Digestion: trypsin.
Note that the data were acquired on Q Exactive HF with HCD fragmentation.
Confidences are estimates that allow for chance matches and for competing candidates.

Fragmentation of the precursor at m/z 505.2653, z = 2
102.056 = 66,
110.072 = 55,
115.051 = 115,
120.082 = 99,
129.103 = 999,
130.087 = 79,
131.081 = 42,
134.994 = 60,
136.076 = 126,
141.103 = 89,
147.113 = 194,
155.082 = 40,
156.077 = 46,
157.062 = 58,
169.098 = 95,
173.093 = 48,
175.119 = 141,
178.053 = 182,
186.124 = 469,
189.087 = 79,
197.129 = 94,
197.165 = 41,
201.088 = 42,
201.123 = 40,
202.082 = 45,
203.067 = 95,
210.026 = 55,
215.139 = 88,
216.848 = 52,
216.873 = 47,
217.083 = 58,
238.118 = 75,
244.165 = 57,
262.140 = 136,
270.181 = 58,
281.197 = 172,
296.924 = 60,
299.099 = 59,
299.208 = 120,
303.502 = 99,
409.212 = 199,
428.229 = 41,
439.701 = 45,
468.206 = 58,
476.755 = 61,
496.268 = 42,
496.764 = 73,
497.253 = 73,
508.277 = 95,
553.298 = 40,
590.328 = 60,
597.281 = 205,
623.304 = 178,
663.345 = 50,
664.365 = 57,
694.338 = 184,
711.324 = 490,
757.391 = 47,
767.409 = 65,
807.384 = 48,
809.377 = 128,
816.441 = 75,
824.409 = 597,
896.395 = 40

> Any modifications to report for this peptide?
None to report.

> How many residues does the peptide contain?
It has 9 residues.

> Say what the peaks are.
175.119: y1 +R; 597.281: y5; 711.324: y6 +N; 824.409: y7 +L; 476.755: y8++ +K; 186.124: b2 +GK; 299.208: b3 +L; 807.384: y7-NH3; 169.098: b2-NH3; 281.197: b3-H2O; 120.082: imm. F

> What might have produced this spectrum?
* GKLNGMSFR [99%]

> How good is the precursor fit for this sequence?
Calculation gives m/z 505.2660, hence an error of -1.4 ppm.

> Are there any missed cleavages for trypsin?
1, after K2.